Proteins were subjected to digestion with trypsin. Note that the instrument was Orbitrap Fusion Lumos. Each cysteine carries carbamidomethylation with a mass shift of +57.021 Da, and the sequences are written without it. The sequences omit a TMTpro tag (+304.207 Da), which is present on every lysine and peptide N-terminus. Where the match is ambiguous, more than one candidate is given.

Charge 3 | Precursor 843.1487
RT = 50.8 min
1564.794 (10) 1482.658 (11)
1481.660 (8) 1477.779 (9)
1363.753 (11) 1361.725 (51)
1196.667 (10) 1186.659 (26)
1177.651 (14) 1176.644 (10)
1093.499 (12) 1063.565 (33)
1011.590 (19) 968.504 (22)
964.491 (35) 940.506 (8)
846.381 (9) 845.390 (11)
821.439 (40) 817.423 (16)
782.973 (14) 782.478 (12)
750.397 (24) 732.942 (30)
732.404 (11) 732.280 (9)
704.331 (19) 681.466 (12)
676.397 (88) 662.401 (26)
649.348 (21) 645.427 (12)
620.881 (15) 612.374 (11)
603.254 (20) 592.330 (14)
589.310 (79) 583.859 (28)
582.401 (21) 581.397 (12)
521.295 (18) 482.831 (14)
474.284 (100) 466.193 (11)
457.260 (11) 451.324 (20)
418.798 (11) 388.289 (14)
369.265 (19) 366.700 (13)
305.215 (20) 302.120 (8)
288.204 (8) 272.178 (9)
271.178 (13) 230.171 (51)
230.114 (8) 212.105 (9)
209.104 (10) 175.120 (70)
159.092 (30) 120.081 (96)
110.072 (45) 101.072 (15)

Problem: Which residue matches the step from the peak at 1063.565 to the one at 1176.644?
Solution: Observed difference: 113.079. Matching residue: leucine or isoleucine (L/I). Residue mass: 113.084.

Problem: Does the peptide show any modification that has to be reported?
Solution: No, none to report.

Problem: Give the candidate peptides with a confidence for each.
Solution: KVQSDGQIVFIDDWIR (99%)

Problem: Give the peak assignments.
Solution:
474.284 → y3
120.081 → immonium F
676.397 → b7(2+)
589.310 → y4
175.120 → y1
1361.725 → y11
964.491 → y7
1063.565 → y8
159.092 → immonium W
732.942 → b8(2+)
583.859 → b5(2+)
305.215 → intact tag
369.265 → b1(2+)
817.423 → y6
101.072 → immonium Q
1177.651 → y9 iso1
782.973 → b9(2+) iso1
482.831 → b3(2+)
271.178 → y2-NH3
782.478 → b9(2+)
612.374 → b6(2+)
457.260 → y3-NH3
418.798 → b2(2+)
1176.644 → y9
288.204 → y2

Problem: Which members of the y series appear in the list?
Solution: y1, y2, y3, y4, y6, y7, y8, y9 and y11.